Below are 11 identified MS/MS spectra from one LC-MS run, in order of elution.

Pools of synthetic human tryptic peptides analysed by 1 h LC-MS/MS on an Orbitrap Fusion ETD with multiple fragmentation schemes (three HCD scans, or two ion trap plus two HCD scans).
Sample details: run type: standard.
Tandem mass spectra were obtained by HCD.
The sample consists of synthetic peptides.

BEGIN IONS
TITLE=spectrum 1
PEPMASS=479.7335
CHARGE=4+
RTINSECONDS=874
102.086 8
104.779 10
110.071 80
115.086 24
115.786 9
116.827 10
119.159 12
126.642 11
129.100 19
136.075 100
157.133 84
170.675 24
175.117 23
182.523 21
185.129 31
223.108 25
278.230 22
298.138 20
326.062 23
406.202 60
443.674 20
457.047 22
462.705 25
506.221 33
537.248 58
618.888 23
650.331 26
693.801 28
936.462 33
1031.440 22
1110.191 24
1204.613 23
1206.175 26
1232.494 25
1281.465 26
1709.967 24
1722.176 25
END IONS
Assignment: ALSPAHEHHSQALMGSSR
Assignment confidence: high
Neutral mass: 1914.905 Da; Order taken from the database: A1-L2, S3-H9, S10-A12, G15-S17
Assignments: 110.071 is Imm-H, 157.133 is a2, 175.117 is y1, 185.129 is b2, 406.202 is y4, 537.248 is y5, 650.331 is y6, 936.462 is y9

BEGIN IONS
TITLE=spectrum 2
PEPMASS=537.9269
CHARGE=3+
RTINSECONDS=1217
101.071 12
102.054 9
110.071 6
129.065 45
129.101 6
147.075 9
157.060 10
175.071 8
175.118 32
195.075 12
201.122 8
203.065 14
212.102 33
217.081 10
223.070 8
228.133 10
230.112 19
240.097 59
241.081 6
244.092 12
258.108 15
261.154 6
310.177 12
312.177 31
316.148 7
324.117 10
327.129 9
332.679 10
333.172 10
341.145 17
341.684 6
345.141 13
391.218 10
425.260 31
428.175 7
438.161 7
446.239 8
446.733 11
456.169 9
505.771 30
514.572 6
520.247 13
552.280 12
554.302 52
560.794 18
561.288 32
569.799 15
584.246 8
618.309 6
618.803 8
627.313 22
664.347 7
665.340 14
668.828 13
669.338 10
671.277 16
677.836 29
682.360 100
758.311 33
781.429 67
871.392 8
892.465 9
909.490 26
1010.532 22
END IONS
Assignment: EQTDQTQVQELHR
Assignment confidence: very high
Neutral mass: 1610.759 Da; Order taken from the database: E1-Q2
Assignments: 101.071 is Imm-Q, 102.054 is a1, 110.071 is Imm-H, 175.118 is y1, 217.081 is TD internal, 228.133 is QV internal, 230.112 is a2, 240.097 is b2-H2O, 241.081 is b2-NH3, 244.092 is DQ internal, 258.108 is b2, 312.177 is y2, 327.129 is QTD-H2O internal, 332.679 is y5-H2O^2, 333.172 is y5-NH3^2, 341.145 is b3-H2O, 341.684 is y5^2, 345.141 is QTD internal, 391.218 is y6^2, 425.260 is y3, 446.239 is y7-H2O^2, 446.733 is y7-NH3^2, 456.169 is b4-H2O, 505.771 is y8^2, 554.302 is y4, 560.794 is y9-H2O^2, 561.288 is y9-NH3^2, 569.799 is y9^2, 618.309 is y10-H2O^2, 618.803 is y10-NH3^2, 627.313 is y10^2, 664.347 is y5-H2O, 665.340 is y5-NH3, 668.828 is y11-H2O^2, 677.836 is y11^2, 682.360 is y5, 781.429 is y6, 892.465 is y7-NH3, 909.490 is y7, 1010.532 is y8

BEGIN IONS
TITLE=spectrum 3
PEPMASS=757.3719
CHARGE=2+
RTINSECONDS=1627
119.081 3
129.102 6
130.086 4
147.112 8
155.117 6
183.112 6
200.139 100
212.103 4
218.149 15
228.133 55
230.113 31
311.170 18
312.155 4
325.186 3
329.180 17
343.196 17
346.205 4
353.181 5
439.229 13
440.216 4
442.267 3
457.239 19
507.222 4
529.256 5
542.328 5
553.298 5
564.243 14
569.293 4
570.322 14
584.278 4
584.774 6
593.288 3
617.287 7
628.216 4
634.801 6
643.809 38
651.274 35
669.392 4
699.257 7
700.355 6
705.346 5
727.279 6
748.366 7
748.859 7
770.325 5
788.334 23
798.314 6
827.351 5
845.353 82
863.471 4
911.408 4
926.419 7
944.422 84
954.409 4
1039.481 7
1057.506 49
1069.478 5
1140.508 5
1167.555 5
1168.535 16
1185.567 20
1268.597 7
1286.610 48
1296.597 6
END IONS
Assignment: NITQIVGHSGC[+57.0215]EAK
Assignment confidence: very high
Neutral mass: 1512.729 Da; Order taken from the database: none
Assignments: 129.102 is y1-H2O, 130.086 is y1-NH3, 147.112 is y1, 200.139 is a2, 212.103 is TQ-H2O internal, 218.149 is y2, 228.133 is b2, 230.113 is TQ internal, 311.170 is b3-H2O, 312.155 is b3-NH3, 325.186 is ITQ-H2O internal, 329.180 is b3, 343.196 is ITQ internal, 439.229 is b4-H2O, 440.216 is b4-NH3, 442.267 is TQIV internal, 457.239 is b4, 507.222 is y4, 529.256 is y10^2, 542.328 is a5, 553.298 is b5-NH3, 564.243 is y5, 570.322 is b5, 584.278 is b11^2, 584.774 is y11-NH3^2, 593.288 is y11^2, 634.801 is y12-H2O^2, 643.809 is y12^2, 651.274 is y6, 669.392 is b6, 700.355 is y13^2, 748.366 is parent-H2O^2, 748.859 is parent-NH3^2, 770.325 is y7-H2O, 788.334 is y7, 827.351 is y8-H2O, 845.353 is y8, 863.471 is b8, 926.419 is y9-H2O, 944.422 is y9, 1057.506 is y10, 1167.555 is b11, 1168.535 is y11-NH3, 1185.567 is y11, 1268.597 is y12-H2O, 1286.610 is y12, 1296.597 is b12

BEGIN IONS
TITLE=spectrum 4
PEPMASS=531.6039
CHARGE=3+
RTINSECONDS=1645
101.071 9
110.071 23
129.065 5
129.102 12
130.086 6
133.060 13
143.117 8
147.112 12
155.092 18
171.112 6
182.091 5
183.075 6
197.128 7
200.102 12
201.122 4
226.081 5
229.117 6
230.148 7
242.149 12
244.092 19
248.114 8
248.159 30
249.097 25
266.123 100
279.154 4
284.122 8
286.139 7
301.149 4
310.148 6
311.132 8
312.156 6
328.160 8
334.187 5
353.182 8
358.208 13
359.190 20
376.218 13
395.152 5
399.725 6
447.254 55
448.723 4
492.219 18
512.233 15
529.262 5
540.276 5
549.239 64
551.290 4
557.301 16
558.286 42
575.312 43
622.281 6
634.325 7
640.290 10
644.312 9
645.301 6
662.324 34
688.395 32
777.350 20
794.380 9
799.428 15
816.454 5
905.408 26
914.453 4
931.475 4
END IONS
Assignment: HQPEGLDQLQAQTK
Assignment confidence: very high
Neutral mass: 1591.790 Da; Order taken from the database: H1-Q2
Assignments: 101.071 is Imm-Q, 110.071 is Imm-H, 129.102 is y1-H2O, 130.086 is y1-NH3, 143.117 is GL-CO internal, 147.112 is y1, 171.112 is GL internal, 182.091 is b3^2, 200.102 is QA internal, 201.122 is LD-CO internal, 229.117 is LD internal, 230.148 is y2-H2O, 242.149 is QL internal, 244.092 is DQ internal, 248.114 is b2-H2O, 248.159 is y2, 249.097 is b2-NH3, 266.123 is b2, 279.154 is y5-H2O^2, 284.122 is PEG internal, 286.139 is GLD internal, 301.149 is AQT internal, 328.160 is QAQ internal, 358.208 is y3-H2O, 359.190 is y3-NH3, 376.218 is y3, 399.725 is y7-H2O^2, 447.254 is y4, 492.219 is b4, 512.233 is PEGLD internal, 549.239 is b5, 557.301 is y5-H2O, 558.286 is y5-NH3, 575.312 is y5, 634.325 is a6, 640.290 is PEGLDQ internal, 644.312 is b6-H2O, 645.301 is b6-NH3, 662.324 is b6, 688.395 is y6, 777.350 is b7, 799.428 is y7-NH3, 816.454 is y7, 905.408 is b8, 914.453 is y8-NH3, 931.475 is y8

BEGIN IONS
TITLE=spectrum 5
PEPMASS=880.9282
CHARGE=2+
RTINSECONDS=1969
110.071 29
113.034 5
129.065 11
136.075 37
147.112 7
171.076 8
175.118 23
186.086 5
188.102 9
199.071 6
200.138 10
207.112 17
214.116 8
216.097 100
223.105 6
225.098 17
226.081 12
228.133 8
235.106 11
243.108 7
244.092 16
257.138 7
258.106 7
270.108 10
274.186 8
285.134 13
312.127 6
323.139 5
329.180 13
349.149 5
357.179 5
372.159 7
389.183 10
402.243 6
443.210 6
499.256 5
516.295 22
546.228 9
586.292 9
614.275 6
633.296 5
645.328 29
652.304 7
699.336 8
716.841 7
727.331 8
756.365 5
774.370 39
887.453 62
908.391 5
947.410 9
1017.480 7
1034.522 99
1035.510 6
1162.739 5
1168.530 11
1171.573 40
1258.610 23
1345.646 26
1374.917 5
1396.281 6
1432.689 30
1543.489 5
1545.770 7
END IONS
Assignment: TNLSSSHFLEENQVR
Assignment confidence: very high
Neutral mass: 1759.842 Da; Order taken from the database: T1-N2, E11-N12
Assignments: 110.071 is Imm-H, 175.118 is y1, 188.102 is a2, 199.071 is b2-NH3, 200.138 is NL-CO internal, 216.097 is b2, 225.098 is SH internal, 226.081 is EN-H2O internal, 228.133 is NL internal, 243.108 is NQ internal, 244.092 is EN internal, 257.138 is HF-CO internal, 274.186 is y2, 285.134 is HF internal, 312.127 is SSH internal, 329.180 is b3, 402.243 is y3, 499.256 is y4-NH3, 586.292 is y9^2, 645.328 is y5, 699.336 is a7, 716.841 is y12^2, 727.331 is b7, 756.365 is y6-H2O, 774.370 is y6, 887.453 is y7, 1034.522 is y8, 1171.573 is y9, 1258.610 is y10, 1345.646 is y11, 1545.770 is y13

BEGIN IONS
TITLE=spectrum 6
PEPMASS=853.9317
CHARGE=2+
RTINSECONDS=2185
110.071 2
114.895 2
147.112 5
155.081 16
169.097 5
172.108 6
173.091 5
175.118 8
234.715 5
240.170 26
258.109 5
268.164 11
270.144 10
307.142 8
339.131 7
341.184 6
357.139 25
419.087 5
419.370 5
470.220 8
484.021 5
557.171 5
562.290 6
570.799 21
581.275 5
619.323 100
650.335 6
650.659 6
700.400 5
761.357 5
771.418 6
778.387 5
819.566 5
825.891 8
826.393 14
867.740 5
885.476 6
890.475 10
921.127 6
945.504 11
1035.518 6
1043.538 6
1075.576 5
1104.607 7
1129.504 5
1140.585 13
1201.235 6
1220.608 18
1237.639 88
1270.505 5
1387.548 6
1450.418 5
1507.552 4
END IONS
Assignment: DSPGIPPSANAHQLFR
Assignment confidence: very high
Neutral mass: 1705.849 Da; Order taken from the database: D1-G4, S8-A9, H12-F15
Assignments: 110.071 is Imm-H, 155.081 is PG internal, 175.118 is y1, 268.164 is PGI internal, 339.131 is b4-H2O, 357.139 is b4, 470.220 is b5, 562.290 is y10-NH3^2, 570.799 is y10^2, 619.323 is y11^2, 700.400 is y5, 771.418 is y6, 885.476 is y7, 1043.538 is y9, 1140.585 is y10, 1220.608 is y11-NH3, 1237.639 is y11

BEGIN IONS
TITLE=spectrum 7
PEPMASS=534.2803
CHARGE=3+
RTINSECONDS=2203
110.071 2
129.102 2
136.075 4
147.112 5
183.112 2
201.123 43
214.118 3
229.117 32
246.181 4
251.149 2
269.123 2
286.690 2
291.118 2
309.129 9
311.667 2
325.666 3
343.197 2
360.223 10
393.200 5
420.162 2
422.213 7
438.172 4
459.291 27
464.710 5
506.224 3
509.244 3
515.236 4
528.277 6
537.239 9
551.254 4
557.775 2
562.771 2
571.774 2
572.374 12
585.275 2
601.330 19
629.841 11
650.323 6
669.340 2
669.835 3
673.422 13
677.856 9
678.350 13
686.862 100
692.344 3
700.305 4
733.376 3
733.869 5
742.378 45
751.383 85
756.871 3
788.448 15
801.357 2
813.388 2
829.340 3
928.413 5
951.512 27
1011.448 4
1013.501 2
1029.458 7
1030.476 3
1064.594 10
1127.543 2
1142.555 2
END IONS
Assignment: VENGHIYDTIVNVK
Assignment confidence: very high
Neutral mass: 1599.819 Da; Order taken from the database: none
Assignments: 110.071 is Imm-H, 129.102 is y1-H2O, 136.075 is Imm-Y, 147.112 is y1, 201.123 is a2, 214.118 is VN internal, 229.117 is b2, 246.181 is y2, 251.149 is HI internal, 269.123 is b5^2, 286.690 is y5^2, 309.129 is NGH internal, 325.666 is b6^2, 343.197 is y3-NH3, 360.223 is y3, 422.213 is NGHI internal, 438.172 is ENGH internal, 459.291 is y4, 464.710 is b8^2, 506.224 is b9-H2O^2, 509.244 is a5, 515.236 is b9^2, 528.277 is parent-H2O^3, 537.239 is b5, 562.771 is b10-H2O^2, 571.774 is b10^2, 572.374 is y5, 601.330 is y10^2, 629.841 is y11^2, 650.323 is b6, 673.422 is y6, 677.856 is y12-H2O^2, 678.350 is y12-NH3^2, 686.862 is y12^2, 742.378 is y13-H2O^2, 751.383 is y13^2, 788.448 is y7, 813.388 is b7, 928.413 is b8, 951.512 is y8, 1011.448 is b9-H2O, 1029.458 is b9, 1064.594 is y9

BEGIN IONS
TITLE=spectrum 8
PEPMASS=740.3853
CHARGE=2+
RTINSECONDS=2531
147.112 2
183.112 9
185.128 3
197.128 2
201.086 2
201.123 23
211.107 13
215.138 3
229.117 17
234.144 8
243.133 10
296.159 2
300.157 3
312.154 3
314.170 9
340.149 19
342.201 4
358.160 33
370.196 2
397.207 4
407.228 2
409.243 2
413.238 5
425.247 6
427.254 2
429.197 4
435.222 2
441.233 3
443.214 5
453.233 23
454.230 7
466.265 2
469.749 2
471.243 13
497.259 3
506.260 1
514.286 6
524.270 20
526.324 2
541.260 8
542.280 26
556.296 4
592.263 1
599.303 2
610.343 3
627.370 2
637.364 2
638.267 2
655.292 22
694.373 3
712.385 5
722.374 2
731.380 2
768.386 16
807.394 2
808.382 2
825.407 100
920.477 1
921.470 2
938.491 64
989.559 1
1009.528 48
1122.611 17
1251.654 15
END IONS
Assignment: EVELALGINSGYSK
Assignment confidence: very high
Neutral mass: 1478.756 Da; Order taken from the database: E1-V2, I8-N9
Assignments: 147.112 is y1, 185.128 is LA internal, 201.123 is a2, 211.107 is b2-H2O, 215.138 is EL-CO internal, 229.117 is b2, 234.144 is y2, 243.133 is EL internal, 296.159 is ELA-H2O internal, 314.170 is ELA internal, 340.149 is b3-H2O, 342.201 is VEL internal, 358.160 is b3, 397.207 is y3, 413.238 is VELA internal, 427.254 is ELAL internal, 453.233 is b4-H2O, 454.230 is y4, 469.749 is y9^2, 471.243 is b4, 514.286 is a5, 524.270 is b5-H2O, 541.260 is y5, 542.280 is b5, 694.373 is b7-H2O, 712.385 is b7, 731.380 is parent-H2O^2, 768.386 is y7, 807.394 is y8-H2O, 808.382 is y8-NH3, 825.407 is y8, 920.477 is y9-H2O, 921.470 is y9-NH3, 938.491 is y9, 1009.528 is y10, 1122.611 is y11, 1251.654 is y12

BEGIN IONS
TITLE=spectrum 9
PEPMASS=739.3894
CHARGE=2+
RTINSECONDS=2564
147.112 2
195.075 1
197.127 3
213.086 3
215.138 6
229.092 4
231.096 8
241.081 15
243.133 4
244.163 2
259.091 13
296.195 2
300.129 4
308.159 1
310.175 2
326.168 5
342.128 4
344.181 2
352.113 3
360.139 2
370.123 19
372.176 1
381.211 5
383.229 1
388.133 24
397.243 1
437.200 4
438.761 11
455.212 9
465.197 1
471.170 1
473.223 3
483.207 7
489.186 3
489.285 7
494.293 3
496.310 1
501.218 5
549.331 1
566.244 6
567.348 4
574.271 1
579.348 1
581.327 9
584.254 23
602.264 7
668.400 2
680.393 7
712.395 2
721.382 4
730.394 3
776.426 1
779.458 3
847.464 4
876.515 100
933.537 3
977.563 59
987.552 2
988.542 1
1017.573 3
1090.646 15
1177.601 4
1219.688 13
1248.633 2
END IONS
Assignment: EEEITPVVSIAYK
Assignment confidence: very high
Neutral mass: 1476.764 Da; Order taken from the database: none
Assignments: 147.112 is y1, 197.127 is PV internal, 215.138 is IT internal, 231.096 is a2, 241.081 is b2-H2O, 243.133 is EI internal, 259.091 is b2, 296.195 is PVV internal, 310.175 is y2, 326.168 is EIT-H2O internal, 344.181 is EIT internal, 360.139 is a3, 370.123 is b3-H2O, 372.176 is EEI internal, 381.211 is y3, 383.229 is PVVS internal, 388.133 is b3, 397.243 is TPVV internal, 438.761 is y8^2, 473.223 is a4, 483.207 is b4-H2O, 489.285 is y9^2, 494.293 is y4, 496.310 is PVVSI internal, 501.218 is b4, 567.348 is PVVSIA internal, 574.271 is a5, 581.327 is y5, 584.254 is b5-H2O, 602.264 is b5, 680.393 is y6, 779.458 is y7, 876.515 is y8, 977.563 is y9, 1090.646 is y10, 1219.688 is y11

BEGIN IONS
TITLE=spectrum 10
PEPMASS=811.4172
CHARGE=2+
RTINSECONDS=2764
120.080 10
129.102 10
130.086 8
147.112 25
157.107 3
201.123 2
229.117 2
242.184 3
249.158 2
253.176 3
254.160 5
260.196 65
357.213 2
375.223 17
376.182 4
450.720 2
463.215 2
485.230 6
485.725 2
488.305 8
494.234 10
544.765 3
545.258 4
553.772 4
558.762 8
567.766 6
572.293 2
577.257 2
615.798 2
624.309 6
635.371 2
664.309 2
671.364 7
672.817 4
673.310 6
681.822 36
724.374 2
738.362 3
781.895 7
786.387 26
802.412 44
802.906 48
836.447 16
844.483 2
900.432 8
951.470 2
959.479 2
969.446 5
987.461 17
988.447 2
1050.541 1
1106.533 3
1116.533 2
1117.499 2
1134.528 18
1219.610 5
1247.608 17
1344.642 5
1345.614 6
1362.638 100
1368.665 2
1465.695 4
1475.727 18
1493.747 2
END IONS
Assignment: RPNGFVDNSFLDIK
Assignment confidence: very high
Neutral mass: 1620.820 Da; Order taken from the database: R1-P2, N3-F5
Assignments: 120.080 is Imm-F, 129.102 is y1-H2O, 130.086 is y1-NH3, 147.112 is y1, 201.123 is LD-CO internal, 229.117 is LD internal, 242.184 is y2-H2O, 254.160 is b2, 260.196 is y2, 357.213 is y3-H2O, 375.223 is y3, 450.720 is b8^2, 463.215 is SFLD internal, 485.230 is b9-H2O^2, 485.725 is b9-NH3^2, 488.305 is y4, 494.234 is b9^2, 558.762 is b10-H2O^2, 567.766 is b10^2, 572.293 is b5, 615.798 is b11-NH3^2, 624.309 is b11^2, 635.371 is y5, 671.364 is b6, 672.817 is b12-H2O^2, 673.310 is b12-NH3^2, 681.822 is b12^2, 738.362 is b13^2, 786.387 is b7, 802.412 is parent-H2O^2, 802.906 is parent-NH3^2, 836.447 is y7, 900.432 is b8, 951.470 is y8, 969.446 is b9-H2O, 987.461 is b9, 1050.541 is y9, 1106.533 is a10, 1117.499 is b10-NH3, 1134.528 is b10, 1219.610 is a11, 1247.608 is b11, 1345.614 is b12-NH3, 1362.638 is b12, 1368.665 is y12, 1475.727 is b13

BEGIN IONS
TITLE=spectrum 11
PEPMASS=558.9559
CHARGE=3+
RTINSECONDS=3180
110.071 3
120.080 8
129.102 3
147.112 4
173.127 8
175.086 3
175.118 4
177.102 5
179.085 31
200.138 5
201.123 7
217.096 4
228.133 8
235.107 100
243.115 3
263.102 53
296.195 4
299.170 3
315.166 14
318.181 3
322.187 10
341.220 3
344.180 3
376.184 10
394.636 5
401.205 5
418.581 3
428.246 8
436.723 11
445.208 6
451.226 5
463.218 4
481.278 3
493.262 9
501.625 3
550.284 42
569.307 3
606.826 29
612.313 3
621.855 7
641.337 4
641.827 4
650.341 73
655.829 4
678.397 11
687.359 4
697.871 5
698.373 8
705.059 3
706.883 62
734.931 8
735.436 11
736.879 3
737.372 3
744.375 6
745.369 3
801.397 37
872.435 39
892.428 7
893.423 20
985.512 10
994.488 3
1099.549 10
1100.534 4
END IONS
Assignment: DFLSINLAGGHVEFR
Assignment confidence: very high
Neutral mass: 1673.846 Da; Order taken from the database: D1-F2, H11-V12
Assignments: 110.071 is Imm-H, 120.080 is Imm-F, 173.127 is LS-CO internal, 175.118 is y1, 200.138 is IN-CO internal, 201.123 is LS internal, 228.133 is IN internal, 235.107 is a2, 263.102 is b2, 299.170 is NLA internal, 315.166 is SIN internal, 322.187 is y2, 341.220 is INL internal, 344.180 is y5^2, 376.184 is b3, 401.205 is y7^2, 428.246 is LSIN internal, 436.723 is y8^2, 445.208 is b4-H2O, 451.226 is y3, 463.218 is b4, 493.262 is y9^2, 550.284 is y10^2, 606.826 is y11^2, 641.337 is y12-H2O^2, 641.827 is y12-NH3^2, 650.341 is y12^2, 687.359 is y5, 697.871 is y13-H2O^2, 698.373 is y13-NH3^2, 706.883 is y13^2, 744.375 is y6, 801.397 is y7, 872.435 is y8, 985.512 is y9, 1099.549 is y10